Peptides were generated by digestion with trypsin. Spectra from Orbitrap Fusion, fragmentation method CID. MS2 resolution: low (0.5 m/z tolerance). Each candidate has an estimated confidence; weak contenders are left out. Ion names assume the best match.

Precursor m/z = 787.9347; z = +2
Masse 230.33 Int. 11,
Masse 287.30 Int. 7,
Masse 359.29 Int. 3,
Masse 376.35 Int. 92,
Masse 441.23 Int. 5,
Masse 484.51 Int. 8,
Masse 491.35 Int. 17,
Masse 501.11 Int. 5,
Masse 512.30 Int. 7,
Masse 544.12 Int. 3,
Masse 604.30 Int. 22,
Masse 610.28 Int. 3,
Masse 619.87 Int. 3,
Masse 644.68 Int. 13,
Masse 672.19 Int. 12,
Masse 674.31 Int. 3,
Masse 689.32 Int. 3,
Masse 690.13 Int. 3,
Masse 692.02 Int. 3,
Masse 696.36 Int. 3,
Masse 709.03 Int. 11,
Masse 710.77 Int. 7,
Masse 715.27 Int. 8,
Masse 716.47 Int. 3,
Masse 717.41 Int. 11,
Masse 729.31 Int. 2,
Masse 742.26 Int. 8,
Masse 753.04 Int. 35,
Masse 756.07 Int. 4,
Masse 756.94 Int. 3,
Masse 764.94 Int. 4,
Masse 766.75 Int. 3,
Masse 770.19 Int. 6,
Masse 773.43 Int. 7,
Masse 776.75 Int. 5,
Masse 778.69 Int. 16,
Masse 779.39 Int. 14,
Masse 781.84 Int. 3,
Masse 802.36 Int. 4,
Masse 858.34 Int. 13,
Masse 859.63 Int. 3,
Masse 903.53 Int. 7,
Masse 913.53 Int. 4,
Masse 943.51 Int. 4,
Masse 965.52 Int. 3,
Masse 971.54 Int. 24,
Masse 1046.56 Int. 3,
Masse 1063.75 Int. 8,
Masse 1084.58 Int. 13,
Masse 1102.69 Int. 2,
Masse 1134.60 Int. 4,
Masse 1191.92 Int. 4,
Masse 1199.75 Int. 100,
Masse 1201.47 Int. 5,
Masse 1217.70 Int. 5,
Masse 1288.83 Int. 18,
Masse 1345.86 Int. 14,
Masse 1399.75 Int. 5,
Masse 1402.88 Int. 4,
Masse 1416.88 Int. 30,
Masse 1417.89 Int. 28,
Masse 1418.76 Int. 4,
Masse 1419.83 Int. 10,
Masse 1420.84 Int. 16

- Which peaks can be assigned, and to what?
  y1 = 376.35 | y2 = 491.35 | y3 = 604.30 | y4 = 717.41 | y6 = 903.53 | y7 = 1063.75 | y8 = 1134.60 | y10 = 1288.83 | b1 = 287.30 | b3 = 441.23 | b4 = 512.30 | b5 = 672.19 | b7 = 858.34 | b8 = 971.54 | b9 = 1084.58 | b10 = 1199.75 | y1-NH3 = 359.29 | y7-NH3 = 1046.56 | a4 = 484.51 | a8 = 943.51

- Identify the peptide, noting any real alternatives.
  (+229.16)-GPGAC(+57.02)DAILDK(+229.16)
Confidence in the match: 0.99